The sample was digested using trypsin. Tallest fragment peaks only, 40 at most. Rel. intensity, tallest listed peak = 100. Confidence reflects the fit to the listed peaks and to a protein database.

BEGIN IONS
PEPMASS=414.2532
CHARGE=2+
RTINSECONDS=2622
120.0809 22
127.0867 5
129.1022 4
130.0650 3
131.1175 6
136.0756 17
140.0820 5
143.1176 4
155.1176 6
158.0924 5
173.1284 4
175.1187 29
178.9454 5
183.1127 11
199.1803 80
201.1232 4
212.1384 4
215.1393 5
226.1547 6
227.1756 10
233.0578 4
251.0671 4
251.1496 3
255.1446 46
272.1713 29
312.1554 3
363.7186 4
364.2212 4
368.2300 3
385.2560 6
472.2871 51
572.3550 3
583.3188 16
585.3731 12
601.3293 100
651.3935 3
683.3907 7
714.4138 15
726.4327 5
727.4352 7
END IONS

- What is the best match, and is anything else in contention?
  LIESIPR [near certain]

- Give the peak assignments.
  y(1)-NH3 158.0924 | internal SI-CO 173.1284 | y(1) 175.1187 | internal SI-H2O 183.1127 | a(2) 199.1803 | internal SI 201.1232 | b(2) 227.1756 | y(2)-NH3 255.1446 | y(2) 272.1713 | y(3)-NH3 368.2300 | y(3) 385.2560 | y(4) 472.2871 | y(5)-H2O 583.3188 | y(5) 601.3293 | y(6) 714.4138

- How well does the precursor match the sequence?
  Calculated m/z 414.2529 implies an error of +0.7 ppm.

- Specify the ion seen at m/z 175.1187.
  m/z 175.1187 = y(1); the last residue (R), charge 1+.